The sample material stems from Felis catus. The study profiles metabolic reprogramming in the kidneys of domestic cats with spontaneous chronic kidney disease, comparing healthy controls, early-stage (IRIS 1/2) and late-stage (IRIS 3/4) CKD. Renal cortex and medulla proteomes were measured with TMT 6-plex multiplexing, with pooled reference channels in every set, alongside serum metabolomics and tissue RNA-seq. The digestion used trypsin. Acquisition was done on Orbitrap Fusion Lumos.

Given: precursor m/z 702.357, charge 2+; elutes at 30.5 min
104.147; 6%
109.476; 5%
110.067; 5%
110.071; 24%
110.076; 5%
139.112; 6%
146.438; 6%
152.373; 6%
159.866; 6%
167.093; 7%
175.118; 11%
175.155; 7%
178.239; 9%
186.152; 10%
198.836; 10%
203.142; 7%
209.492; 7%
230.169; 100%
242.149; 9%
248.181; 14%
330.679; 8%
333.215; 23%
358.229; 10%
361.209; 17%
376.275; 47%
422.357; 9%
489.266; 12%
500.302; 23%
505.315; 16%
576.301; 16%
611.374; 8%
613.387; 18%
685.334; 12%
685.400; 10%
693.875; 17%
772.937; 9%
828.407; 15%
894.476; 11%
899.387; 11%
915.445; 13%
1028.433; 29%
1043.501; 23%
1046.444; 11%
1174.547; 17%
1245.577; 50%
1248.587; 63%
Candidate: (tmt)-MQSC(cam)YEK(tmt)
P(correct): 99%
Modified residues: a TMT 6/10/11-plex tag on the N-terminus, carbamidomethylation on C4 and a TMT 6/10/11-plex tag on K7
Molecular formula: C54[13C]8H100N12[15N]2O18S2
Share of listed intensity explained: 42%
Stretches of unproven order: C4-Y5
Labelled peaks: intact tag at 230.169; a1 at 333.215; b1 at 361.209; y1 at 376.275; b2 at 489.266; y2 at 505.315; b3 at 576.301; y4 at 828.407; b5 at 899.387; y5 at 915.445; b6 at 1028.433; y6 at 1043.501